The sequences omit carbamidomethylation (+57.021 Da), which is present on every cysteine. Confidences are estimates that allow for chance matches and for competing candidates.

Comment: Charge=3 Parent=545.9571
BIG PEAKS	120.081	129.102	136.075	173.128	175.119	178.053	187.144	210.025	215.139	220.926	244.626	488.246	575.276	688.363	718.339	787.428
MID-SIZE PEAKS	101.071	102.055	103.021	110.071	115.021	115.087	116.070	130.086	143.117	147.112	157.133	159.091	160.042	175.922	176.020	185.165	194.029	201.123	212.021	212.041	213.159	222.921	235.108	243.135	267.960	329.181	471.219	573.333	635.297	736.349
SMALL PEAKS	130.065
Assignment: TLSAYAELVISPSER (uncertain); or TISAYAELVISPSER (uncertain)
The I/L forms fit the peaks equally well.
Interpreted peaks, taking the likeliest candidate: {"175.119": "y1", "488.246": "y4", "244.626": "y4²⁺", "575.276": "y5", "688.363": "y6", "787.428": "y7", "215.139": "b2", "736.349": "b7", "471.219": "y4-NH3", "718.339": "b7-H2O", "187.144": "a2", "173.128": "int. LS-CO", "185.165": "int. LV-CO", "201.123": "int. LS", "213.159": "int. LV", "235.108": "int. AY", "243.135": "int. EL", "102.055": "imm. E", "136.075": "imm. Y"}

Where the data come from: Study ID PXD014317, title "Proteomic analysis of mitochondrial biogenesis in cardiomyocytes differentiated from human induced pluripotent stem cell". Species listed for the study: Homo sapiens and Mus musculus. Sample conditions: material: iPSC-derived cardiomyocytes; time: day 105 of differentiation; extract: mitochondria-enriched protein extract. Enzyme used for proteolysis: trypsin. Instrument | Q Exactive.